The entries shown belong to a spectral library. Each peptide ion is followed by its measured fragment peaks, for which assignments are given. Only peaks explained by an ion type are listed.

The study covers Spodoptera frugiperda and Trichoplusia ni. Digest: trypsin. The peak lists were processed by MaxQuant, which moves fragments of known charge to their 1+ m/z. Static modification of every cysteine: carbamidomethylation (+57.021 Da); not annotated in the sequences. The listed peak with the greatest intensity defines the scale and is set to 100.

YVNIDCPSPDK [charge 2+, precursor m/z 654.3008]
129.102, 25 y1-H2O;
130.086, 8 y1-NH3;
133.043, 9 C(cam) immonium;
136.076, 100 Y immonium;
147.113, 15 y1;
185.092, 6 int PS;
200.139, 13 int NI-CO;
213.087, 6 int PD;
228.134, 7 int NI;
235.144, 70 a2;
263.139, 18 b2;
341.182, 5 y3-H2O;
345.120, 5 int CPS;
359.192, 27 y3;
377.182, 12 b3;
397.171, 4 int PSPD;
442.231, 9 int VNID;
446.225, 4 y4;
525.266, 5 y5-H2O;
543.278, 21 y5;
686.277, 6 y6-NH3;
703.303, 18 y6;
818.334, 18 y7;
931.423, 10 y8;
1045.461, 30 y9
Probability correct: 0.99

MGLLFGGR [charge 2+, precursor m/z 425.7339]
112.087, 4 R-NH3 immonium;
120.081, 58 F immonium;
143.118, 8 int GL-CO;
158.092, 19 y1-NH3;
161.074, 10 a2;
171.112, 5 int GL;
175.119, 35 y1;
189.069, 59 b2;
199.181, 17 int LL-CO;
215.114, 6 y2-NH3;
227.175, 7 int LL;
232.140, 4 y2;
272.135, 14 y3-NH3;
284.197, 8 int GLL;
289.162, 32 y3;
302.153, 39 b3;
417.220, 4 precursor-NH3(2+);
419.203, 16 y4-NH3;
436.230, 100 y4;
532.289, 5 y5-NH3;
549.314, 78 y5;
662.397, 17 y6;
719.419, 81 y7
Probability correct: 0.99

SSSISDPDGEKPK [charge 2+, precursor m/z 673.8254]
129.102, 26 y1-H2O;
130.086, 3 y1-NH3;
147.076, 14 a2;
147.113, 5 y1;
157.061, 12 b2-H2O;
173.129, 38 int SI-CO;
175.071, 15 b2;
185.092, 7 int DP-CO;
201.123, 17 int SI;
213.087, 8 int DP;
226.155, 8 y2-H2O;
244.093, 65 b3-H2O;
244.165, 21 y2;
262.104, 19 b3;
270.145, 6 int SSI-H2O;
288.156, 5 int SSI;
347.192, 7 a4;
357.177, 15 b4-H2O;
372.260, 14 y3;
375.187, 3 b4;
399.151, 30 int PDGE;
403.183, 3 int SISD;
527.246, 31 int PDGEK;
558.325, 25 y5;
752.394, 9 y7-H2O;
770.404, 100 y7;
885.431, 13 y8;
972.463, 49 y9;
1085.548, 9 y10
Probability correct: 0.99